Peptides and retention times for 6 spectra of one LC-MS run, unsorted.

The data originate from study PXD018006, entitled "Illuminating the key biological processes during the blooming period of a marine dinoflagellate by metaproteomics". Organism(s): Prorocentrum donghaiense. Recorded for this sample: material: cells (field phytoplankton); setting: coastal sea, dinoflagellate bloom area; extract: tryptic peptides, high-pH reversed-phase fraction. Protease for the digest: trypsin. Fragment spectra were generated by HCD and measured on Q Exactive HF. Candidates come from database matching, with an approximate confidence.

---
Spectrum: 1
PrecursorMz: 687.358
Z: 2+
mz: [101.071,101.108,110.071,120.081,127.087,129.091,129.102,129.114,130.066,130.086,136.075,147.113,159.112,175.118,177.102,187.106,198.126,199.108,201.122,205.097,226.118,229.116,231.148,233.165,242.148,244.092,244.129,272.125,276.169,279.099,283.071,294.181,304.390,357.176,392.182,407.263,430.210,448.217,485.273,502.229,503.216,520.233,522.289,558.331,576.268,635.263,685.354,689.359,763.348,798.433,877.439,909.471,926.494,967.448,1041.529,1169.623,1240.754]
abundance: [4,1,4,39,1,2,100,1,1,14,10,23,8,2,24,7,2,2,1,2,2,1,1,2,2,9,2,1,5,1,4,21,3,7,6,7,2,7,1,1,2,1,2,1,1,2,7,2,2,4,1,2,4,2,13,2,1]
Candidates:
- GFKDQIYDIFK | near certain
Annotated peaks:
147.113  y1
294.181  y2
407.263  y3
522.289  y4
685.354  y5
798.433  y6
926.494  y7
1041.529  y8
1169.623  y9
205.097  b2
448.217  b4
576.268  b5
689.359  b6
967.448  b8
129.102  y1-H2O
130.086  y1-NH3
276.169  y2-H2O
909.471  y7-NH3
430.210  b4-H2O
177.102  a2
201.122  internal DI-CO
229.116  internal DI
242.148  internal QI
244.092  internal DQ
244.129  internal KD
357.176  internal DQI
392.182  internal IYD
485.273  internal KDQI
101.071  Q immonium
101.108  K immonium
120.081  F immonium
136.075  Y immonium
RT (min): 45.0

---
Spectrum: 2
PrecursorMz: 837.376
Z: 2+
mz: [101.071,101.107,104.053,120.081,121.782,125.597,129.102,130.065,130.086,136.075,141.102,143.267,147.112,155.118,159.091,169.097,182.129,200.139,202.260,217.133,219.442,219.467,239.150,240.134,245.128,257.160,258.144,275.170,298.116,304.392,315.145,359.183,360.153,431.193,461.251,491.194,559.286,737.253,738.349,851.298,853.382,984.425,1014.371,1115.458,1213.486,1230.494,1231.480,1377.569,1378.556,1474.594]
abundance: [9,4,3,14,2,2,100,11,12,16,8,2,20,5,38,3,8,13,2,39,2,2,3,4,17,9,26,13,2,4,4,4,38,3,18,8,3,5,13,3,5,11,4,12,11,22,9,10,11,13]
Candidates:
- KAPFDMMDNYWQK | near certain
Annotated peaks:
147.112  y1
275.170  y2
461.251  y3
738.349  y5
853.382  y6
984.425  y7
1115.458  y8
1230.494  y9
1377.569  y10
1474.594  y11
200.139  b2
559.286  b5
1213.486  b10
129.102  y1-H2O
130.086  y1-NH3
257.160  y2-H2O
258.144  y2-NH3
182.129  b2-H2O
101.107  a1
141.102  internal AP-CO
169.097  internal AP
217.133  internal PF-CO
245.128  internal PF
315.145  internal WQ
360.153  internal PFD
431.193  internal APFD
491.194  internal PFDM
101.071  Q immonium
104.053  M immonium
120.081  F immonium
136.075  Y immonium
159.091  W immonium
RT (min): 41.1

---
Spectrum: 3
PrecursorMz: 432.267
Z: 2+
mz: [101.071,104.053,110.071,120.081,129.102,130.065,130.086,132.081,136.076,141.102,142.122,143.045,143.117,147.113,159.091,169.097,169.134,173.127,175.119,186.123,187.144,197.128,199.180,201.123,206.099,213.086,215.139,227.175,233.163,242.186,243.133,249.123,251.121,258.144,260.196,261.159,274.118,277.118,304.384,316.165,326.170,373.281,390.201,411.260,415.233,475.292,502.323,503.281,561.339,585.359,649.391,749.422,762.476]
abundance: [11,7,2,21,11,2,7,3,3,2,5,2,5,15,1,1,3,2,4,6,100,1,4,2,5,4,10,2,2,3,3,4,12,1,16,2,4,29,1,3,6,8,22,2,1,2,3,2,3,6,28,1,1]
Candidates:
- TIFEIIK | near certain
Annotated peaks:
147.113  y1
260.196  y2
373.281  y3
502.323  y4
649.391  y5
762.476  y6
215.139  b2
129.102  y1-H2O
130.086  y1-NH3
242.186  y2-H2O
197.128  b2-H2O
187.144  a2
199.180  internal II-CO
227.175  internal II
233.163  internal IF-CO
243.133  internal EI
249.123  internal FE-CO
261.159  internal IF
277.118  internal FE
390.201  internal IFE
120.081  F immonium
RT (min): 40.7

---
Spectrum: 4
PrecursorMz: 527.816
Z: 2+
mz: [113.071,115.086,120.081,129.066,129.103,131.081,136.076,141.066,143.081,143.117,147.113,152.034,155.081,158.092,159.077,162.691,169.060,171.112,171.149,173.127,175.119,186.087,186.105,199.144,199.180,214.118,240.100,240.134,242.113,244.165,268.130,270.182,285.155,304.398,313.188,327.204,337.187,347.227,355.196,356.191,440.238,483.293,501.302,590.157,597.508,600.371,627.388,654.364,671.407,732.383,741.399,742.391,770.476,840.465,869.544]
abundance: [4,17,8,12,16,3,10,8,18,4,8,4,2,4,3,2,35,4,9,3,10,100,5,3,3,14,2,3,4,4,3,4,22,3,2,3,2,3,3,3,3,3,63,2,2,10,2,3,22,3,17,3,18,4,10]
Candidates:
- GQVVAVPGSIK | near certain
Annotated peaks:
147.113  y1
347.227  y3
501.302  y5
600.371  y6
671.407  y7
770.476  y8
869.544  y9
186.087  b2
285.155  b3
129.103  y1-H2O
483.293  y5-H2O
327.204  y7-H2O²⁺
169.060  b2-NH3
268.130  b3-NH3
158.092  a2
143.117  internal VA-CO
155.081  internal PG
171.112  internal VA
171.149  internal VV-CO
199.144  internal VV
242.113  internal PGS
270.182  internal VVA
355.196  internal PGSI
RT (min): 26.7

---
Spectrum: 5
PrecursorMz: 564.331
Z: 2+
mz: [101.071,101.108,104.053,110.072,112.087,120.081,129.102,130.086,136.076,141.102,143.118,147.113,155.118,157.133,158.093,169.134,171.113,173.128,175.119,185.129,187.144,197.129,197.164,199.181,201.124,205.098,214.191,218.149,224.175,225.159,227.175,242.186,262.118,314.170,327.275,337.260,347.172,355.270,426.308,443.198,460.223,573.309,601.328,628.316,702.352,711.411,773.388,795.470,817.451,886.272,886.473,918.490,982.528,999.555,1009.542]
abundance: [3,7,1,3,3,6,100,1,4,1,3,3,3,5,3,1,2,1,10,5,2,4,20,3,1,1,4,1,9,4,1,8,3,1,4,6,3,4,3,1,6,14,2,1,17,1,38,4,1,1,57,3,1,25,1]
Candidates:
- KLLAEINNGR | near certain
Annotated peaks:
175.119  y1
460.223  y4
573.309  y5
702.352  y6
773.388  y7
886.473  y8
999.555  y9
242.186  b2
355.270  b3
426.308  b4
158.093  y1-NH3
443.198  y4-NH3
982.528  y9-NH3
224.175  b2-H2O
225.159  b2-NH3
337.260  b3-H2O
101.108  a1
214.191  a2
327.275  a3
157.133  internal LA-CO
185.129  internal LA
199.181  internal LL-CO
227.175  internal LL
314.170  internal LAE
112.087  R-NH3 immonium
RT (min): 21.3

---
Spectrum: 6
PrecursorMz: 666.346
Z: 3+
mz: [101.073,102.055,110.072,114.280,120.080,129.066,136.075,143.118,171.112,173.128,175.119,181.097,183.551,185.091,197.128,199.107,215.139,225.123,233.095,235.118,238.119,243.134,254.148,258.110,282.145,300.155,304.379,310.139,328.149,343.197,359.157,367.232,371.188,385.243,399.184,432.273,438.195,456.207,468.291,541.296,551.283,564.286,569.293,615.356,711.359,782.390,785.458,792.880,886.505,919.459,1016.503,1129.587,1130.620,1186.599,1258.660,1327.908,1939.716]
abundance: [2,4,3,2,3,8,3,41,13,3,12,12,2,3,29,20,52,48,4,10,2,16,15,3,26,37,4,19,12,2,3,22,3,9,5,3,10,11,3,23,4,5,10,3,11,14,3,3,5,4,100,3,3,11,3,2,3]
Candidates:
- EIGIPTEAGLPHAFGNAFR | near certain
Annotated peaks:
175.119  y1
564.286  y5
711.359  y6
782.390  y7
919.459  y8
1016.503  y9
1129.587  y10
1186.599  y11
243.134  b2
300.155  b3
225.123  b2-H2O
282.145  b3-H2O
102.055  a1
215.139  a2
129.066  internal AG
143.118  internal IG-CO
171.112  internal IG
181.097  internal PT-H2O
199.107  internal PT
235.118  internal PH
258.110  internal EAG
310.139  internal PTE-H2O
328.149  internal PTE
359.157  internal TEAG
399.184  internal PTEA
456.207  internal PTEAG
569.293  internal PTEAGL
110.072  H immonium
120.080  F immonium
RT (min): 44.8